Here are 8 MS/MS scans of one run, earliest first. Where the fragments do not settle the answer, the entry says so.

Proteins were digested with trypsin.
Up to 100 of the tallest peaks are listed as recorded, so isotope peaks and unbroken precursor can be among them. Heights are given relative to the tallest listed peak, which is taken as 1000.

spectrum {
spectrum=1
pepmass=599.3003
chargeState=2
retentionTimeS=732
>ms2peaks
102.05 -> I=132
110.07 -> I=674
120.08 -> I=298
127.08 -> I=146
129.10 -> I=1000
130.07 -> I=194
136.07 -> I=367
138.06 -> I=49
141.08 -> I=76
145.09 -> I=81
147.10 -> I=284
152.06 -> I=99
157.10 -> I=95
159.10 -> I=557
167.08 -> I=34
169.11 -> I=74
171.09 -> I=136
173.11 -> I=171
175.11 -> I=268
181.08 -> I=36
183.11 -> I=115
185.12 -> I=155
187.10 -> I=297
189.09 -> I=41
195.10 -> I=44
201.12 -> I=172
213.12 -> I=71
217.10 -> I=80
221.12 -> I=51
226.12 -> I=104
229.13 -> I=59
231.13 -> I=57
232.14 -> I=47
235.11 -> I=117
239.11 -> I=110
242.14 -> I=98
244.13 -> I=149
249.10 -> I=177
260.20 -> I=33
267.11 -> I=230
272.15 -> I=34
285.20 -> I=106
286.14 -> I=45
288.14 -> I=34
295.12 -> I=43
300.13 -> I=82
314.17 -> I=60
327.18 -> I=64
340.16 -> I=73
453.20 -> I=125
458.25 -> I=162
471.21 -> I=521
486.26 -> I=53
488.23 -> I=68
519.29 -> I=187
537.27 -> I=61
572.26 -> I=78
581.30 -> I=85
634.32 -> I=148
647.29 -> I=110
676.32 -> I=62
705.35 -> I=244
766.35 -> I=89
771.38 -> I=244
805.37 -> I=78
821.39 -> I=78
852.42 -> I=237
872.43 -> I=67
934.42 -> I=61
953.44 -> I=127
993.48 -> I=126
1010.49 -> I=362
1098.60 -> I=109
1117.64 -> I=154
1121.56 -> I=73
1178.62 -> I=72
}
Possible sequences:
1. SVGTFADGTSVR picked at isotope +1, almost certain
Mods: none
Chemical formula: C50H81N15O19
Calculated mass: 1195.5833 Da
Intensity explained: 16%
Bonds covered: 6 of 11
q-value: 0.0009
Neutral mass: 1196.586 Da (M+1 peak)
Explained peaks: 519.29 y5+, 634.32 y6+, 705.35 y7+, 852.42 y8+, 1010.49 y10+, 244.13 b3+, 993.48 y10-NH3+, 226.12 b3-H2O+, 120.08 Imm-F

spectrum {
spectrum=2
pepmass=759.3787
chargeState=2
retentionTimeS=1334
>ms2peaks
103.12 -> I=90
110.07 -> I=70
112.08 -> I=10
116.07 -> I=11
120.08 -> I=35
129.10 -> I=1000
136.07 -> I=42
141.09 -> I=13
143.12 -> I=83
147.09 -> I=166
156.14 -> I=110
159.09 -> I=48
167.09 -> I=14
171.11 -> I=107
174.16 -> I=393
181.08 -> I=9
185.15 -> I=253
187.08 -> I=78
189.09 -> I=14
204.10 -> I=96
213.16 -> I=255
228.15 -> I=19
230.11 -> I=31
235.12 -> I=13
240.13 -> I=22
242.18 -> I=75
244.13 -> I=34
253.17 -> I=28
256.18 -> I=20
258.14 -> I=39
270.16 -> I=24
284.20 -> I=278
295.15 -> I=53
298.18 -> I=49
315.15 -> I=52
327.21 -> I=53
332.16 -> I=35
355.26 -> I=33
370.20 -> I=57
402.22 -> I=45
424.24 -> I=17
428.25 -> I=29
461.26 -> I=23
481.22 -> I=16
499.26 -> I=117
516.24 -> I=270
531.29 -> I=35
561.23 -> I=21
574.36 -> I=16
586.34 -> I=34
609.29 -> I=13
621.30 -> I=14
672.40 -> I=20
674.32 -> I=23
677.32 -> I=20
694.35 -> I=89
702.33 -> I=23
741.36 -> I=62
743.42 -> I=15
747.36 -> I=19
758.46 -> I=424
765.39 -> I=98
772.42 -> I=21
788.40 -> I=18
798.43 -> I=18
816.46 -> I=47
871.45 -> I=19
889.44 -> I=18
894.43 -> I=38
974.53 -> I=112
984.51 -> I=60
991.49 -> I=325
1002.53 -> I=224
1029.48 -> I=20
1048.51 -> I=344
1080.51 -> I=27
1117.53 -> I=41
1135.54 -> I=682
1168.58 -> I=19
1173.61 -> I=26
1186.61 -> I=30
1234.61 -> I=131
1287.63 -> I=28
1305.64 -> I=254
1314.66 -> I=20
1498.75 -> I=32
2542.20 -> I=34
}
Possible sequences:
1. KVTITESGWPSQGQ, more likely than not
Neutral mass: 1516.743 Da
Explained peaks: 204.10 y2+, 332.16 y3+, 516.24 y5+, 702.33 y6+, 672.40 b6+, 816.46 b8+, 1002.53 b9+, 1186.61 b11+, 1314.66 b12+, 798.43 b8-H2O+, 984.51 b9-H2O+, 1168.58 b11-H2O+, 974.53 a9+, 159.09 Imm-W

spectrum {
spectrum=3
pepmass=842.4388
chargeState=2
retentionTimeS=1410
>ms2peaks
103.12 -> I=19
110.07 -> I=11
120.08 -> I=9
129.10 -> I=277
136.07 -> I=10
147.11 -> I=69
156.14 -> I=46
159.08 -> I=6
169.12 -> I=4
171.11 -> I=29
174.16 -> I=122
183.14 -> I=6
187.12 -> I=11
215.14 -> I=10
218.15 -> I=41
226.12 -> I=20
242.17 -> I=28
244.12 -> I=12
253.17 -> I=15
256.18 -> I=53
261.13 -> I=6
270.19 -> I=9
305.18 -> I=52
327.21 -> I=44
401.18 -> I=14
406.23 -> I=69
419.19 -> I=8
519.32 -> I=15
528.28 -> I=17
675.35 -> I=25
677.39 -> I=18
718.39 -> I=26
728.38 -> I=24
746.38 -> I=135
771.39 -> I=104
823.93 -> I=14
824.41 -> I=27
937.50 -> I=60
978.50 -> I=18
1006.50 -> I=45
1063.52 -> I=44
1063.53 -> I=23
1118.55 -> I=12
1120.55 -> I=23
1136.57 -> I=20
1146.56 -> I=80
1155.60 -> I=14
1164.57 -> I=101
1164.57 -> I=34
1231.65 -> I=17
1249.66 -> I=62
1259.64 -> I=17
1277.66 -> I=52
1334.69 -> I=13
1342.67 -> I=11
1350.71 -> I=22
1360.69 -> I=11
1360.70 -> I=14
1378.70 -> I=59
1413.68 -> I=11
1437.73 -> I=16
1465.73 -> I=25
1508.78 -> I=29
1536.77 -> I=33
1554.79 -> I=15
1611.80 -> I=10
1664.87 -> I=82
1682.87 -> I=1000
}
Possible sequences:
1. LREEFAPYGTITSAK picked at isotope +1, almost certain
Mods: none
Chemical formula: C76H119N19O24
Calculated mass: 1681.8675 Da
Intensity explained: 75%
Bonds covered: 11 of 14
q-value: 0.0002
Neutral mass: 1682.863 Da (M+1 peak)
Explained peaks: 147.11 y1+, 218.15 y2+, 305.18 y3+, 406.23 y4+, 519.32 y5+, 677.39 y7+, 937.50 y9+, 1155.60 y11+, 1413.68 y13+, 270.19 b2+, 528.28 b4+, 675.35 b5+, 746.38 b6+, 1006.50 b8+, 1063.52 b9+, 1164.57 b10+, 1277.66 b11+, 1378.70 b12+, 1465.73 b13+, 1536.77 b14+, 129.10 y1-H2O+, 253.17 b2-NH3+, 728.38 b6-H2O+, 1146.56 b10-H2O+, 1259.64 b11-H2O+, 1360.69 b12-H2O+, 718.39 a6+, 978.50 a8+, 1136.57 a10+, 1249.66 a11+, 1350.71 a12+, 1437.73 a13+, 1508.78 a14+, 1682.87 precursor+, 419.19 internal PYGT, 120.08 Imm-F

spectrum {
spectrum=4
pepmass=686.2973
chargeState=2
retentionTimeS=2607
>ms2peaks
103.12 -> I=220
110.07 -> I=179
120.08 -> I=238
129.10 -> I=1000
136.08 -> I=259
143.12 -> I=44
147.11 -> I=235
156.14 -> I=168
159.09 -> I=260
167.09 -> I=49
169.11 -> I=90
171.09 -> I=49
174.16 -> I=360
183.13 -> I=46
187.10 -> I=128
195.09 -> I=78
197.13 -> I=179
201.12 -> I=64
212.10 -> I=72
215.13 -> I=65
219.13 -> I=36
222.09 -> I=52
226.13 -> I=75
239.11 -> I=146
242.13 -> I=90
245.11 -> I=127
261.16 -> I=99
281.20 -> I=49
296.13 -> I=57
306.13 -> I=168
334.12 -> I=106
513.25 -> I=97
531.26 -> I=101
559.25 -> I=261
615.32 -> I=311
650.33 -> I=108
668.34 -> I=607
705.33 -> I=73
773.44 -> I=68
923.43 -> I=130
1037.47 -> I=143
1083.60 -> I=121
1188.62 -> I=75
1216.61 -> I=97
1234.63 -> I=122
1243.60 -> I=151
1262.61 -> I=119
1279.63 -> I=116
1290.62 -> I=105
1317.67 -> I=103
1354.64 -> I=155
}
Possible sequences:
1. M[Oxidation]WNAFEWENK picked at isotope +1, about even
2. MW[Oxidation]NAFEWENK picked at isotope +1, less likely
Positional isomers that this scan does not fully resolve.
Neutral mass: 1370.580 Da (M+1 peak)
Explained peaks (first sequence): 261.16 y2+, 705.33 y5+, 923.43 y7+, 1037.47 y8+, 334.12 b2+, 559.25 y4-NH3+, 306.13 a2+, 120.08 Imm-F, 159.09 Imm-W

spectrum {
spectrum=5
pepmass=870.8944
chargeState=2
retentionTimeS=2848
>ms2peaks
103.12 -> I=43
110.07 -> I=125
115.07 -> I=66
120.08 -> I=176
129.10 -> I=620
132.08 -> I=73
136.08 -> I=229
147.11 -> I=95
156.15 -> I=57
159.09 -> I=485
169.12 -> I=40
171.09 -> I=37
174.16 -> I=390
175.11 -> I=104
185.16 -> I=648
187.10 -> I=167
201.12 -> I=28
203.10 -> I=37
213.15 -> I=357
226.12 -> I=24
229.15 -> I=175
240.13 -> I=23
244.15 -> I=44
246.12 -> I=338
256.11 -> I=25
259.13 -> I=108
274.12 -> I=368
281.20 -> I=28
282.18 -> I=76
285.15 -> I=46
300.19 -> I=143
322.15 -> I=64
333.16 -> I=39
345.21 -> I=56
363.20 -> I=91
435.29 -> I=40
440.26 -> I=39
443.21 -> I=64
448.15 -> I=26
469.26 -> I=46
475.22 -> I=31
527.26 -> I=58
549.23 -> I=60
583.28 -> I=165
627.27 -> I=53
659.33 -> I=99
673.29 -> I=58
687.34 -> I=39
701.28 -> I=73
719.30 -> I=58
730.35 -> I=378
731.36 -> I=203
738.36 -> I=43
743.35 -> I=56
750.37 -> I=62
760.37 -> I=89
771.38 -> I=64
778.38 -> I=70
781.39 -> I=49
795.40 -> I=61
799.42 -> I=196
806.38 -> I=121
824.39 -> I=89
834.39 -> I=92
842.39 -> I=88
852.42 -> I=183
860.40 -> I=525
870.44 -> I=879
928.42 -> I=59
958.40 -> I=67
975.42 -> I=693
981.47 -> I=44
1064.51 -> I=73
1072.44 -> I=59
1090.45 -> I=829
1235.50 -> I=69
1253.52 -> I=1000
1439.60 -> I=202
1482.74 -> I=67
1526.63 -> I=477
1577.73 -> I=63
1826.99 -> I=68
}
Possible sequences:
1. VLSWYDNEYGYSSR picked at isotope +2, highly likely
Mods: none
Chemical formula: C79H107N19O26
Calculated mass: 1737.7635 Da
Intensity explained: 36%
Bonds covered: 5 of 13
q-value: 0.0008
Neutral mass: 1739.774 Da (M+2 peak)
Explained peaks: 975.42 y8+, 1090.45 y9+, 1253.52 y10+, 1439.60 y11+, 1526.63 y12+, 300.19 b3+, 958.40 y8-NH3+, 1072.44 y9-H2O+, 1235.50 y10-H2O+, 282.18 b3-H2O+, 860.40 b7-H2O+, 136.08 Imm-Y, 159.09 Imm-W

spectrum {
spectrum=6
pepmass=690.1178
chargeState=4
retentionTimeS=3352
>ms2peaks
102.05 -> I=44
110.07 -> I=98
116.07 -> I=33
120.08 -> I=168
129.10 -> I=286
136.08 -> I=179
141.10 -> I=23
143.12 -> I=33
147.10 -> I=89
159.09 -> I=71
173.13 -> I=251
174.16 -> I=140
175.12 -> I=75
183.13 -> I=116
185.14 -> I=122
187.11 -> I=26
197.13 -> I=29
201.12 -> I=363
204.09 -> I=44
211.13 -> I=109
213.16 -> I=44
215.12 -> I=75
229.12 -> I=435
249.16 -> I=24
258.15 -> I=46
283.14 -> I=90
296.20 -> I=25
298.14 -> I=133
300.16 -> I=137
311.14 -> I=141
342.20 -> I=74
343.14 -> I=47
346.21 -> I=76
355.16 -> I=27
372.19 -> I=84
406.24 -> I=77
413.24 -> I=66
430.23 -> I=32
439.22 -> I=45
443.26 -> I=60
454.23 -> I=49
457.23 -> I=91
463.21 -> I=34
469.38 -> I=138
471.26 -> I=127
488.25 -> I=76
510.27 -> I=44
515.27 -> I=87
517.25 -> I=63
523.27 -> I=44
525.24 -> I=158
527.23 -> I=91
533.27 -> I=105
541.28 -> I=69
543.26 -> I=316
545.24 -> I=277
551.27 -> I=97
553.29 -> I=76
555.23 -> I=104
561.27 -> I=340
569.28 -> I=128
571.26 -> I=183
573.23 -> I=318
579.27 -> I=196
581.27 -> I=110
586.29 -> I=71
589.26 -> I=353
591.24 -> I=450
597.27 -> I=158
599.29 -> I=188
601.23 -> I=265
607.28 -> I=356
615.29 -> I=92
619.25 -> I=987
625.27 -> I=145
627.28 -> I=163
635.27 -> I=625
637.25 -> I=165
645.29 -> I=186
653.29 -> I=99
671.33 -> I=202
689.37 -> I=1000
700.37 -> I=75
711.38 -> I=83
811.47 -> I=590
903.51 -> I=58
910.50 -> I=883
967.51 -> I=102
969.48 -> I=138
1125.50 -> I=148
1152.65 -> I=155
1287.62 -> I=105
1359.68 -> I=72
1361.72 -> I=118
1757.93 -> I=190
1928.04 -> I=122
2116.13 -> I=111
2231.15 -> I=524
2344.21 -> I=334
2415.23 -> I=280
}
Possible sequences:
1. IDIAIDSTGIFKELDSAQKHIDAGAK picked at isotope +1, more likely than not
Neutral mass: 2756.442 Da (M+1 peak)
Explained peaks: 346.21 y4+, 711.38 y7+, 1757.93 y16+, 1928.04 y18+, 2116.13 y20+, 2231.15 y21+, 2344.21 y22+, 342.20 b3+, 413.24 b4+, 129.10 y1-H2O+, 258.15 y3-NH3+, 201.12 a2+, 110.07 Imm-H, 120.08 Imm-F

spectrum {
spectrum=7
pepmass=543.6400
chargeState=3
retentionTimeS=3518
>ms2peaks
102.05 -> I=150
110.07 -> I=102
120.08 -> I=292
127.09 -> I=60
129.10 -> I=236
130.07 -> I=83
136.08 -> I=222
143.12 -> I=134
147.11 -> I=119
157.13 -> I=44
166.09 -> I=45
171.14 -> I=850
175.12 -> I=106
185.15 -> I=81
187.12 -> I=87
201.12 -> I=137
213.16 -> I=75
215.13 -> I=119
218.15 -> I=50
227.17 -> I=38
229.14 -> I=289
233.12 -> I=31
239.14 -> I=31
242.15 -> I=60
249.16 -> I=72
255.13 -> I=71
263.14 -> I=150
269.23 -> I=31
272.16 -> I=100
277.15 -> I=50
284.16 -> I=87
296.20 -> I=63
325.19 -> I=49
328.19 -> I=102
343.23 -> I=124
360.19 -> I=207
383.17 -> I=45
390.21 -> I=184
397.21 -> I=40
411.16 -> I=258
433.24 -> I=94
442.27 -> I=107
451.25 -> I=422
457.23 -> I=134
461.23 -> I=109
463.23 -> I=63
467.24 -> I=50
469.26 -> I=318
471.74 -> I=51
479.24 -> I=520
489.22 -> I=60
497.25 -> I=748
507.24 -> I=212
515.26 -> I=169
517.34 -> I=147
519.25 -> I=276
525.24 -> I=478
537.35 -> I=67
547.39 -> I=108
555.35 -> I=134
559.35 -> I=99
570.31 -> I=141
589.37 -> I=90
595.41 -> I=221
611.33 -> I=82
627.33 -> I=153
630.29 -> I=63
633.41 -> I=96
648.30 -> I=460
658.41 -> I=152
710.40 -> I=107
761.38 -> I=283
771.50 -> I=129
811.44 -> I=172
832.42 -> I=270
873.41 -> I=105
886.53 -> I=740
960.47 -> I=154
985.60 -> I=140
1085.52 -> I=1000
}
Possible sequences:
1. VATAVILQALEEGSAR picked at isotope +1, almost certain
Mods: none
Chemical formula: C70H122N20O24
Calculated mass: 1626.8941 Da
Intensity explained: 19%
Bonds covered: 10 of 15
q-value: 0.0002
Neutral mass: 1627.898 Da (M+1 peak)
Explained peaks: 175.12 y1+, 390.21 y4+, 519.25 y5+, 648.30 y6+, 761.38 y7+, 832.42 y8+, 960.47 y9+, 272.16 b3+, 442.27 b5+, 555.35 b6+, 630.29 y6-H2O+, 471.74 y9-H2O++, 325.19 b4-H2O+, 537.35 b6-H2O+, 143.12 a2+, 102.05 Imm-E

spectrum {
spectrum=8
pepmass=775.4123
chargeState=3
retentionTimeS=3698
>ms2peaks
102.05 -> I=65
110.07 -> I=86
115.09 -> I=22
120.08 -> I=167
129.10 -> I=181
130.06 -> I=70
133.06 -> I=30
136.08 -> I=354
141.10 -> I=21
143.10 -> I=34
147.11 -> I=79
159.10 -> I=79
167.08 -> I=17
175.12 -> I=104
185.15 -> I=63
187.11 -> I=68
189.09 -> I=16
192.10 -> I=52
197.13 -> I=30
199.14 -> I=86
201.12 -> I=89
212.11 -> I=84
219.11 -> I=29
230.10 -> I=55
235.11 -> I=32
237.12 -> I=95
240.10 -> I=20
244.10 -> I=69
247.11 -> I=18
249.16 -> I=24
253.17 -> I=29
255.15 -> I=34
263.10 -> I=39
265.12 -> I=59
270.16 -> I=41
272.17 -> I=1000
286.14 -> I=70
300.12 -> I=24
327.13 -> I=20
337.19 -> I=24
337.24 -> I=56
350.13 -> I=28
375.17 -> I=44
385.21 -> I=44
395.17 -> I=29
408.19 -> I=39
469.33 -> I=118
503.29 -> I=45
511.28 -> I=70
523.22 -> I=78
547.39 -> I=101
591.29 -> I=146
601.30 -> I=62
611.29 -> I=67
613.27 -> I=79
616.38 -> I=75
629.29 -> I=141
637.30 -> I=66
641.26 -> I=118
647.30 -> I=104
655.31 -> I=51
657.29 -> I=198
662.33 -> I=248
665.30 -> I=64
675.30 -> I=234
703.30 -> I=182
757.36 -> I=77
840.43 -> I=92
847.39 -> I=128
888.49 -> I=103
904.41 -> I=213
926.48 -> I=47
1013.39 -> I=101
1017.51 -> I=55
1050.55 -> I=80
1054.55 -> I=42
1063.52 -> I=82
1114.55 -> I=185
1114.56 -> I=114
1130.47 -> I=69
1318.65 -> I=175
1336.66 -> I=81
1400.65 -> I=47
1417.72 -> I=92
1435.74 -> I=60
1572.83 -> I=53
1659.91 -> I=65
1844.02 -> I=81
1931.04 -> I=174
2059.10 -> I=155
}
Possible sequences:
1. YTQSGGVRPFGVSVLIAGFDPR picked at isotope +1, highly likely
Mods: none
Chemical formula: C106H163N29O30
Calculated mass: 2322.2121 Da
Intensity explained: 42%
Bonds covered: 9 of 21
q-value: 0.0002
Neutral mass: 2323.215 Da (M+1 peak)
Explained peaks: 175.12 y1+, 272.17 y2+, 591.29 y5+, 662.33 y6+, 888.49 y8+, 1844.02 y18+, 1931.04 y19+, 2059.10 y20+, 265.12 b2+, 1336.66 b13+, 1435.74 b14+, 255.15 y2-NH3+, 247.11 b2-H2O+, 375.17 b3-H2O+, 675.30 b7-H2O+, 1318.65 b13-H2O+, 1417.72 b14-H2O+, 237.12 a2+, 235.11 internal FD-CO, 263.10 internal FD, 120.08 Imm-F, 136.08 Imm-Y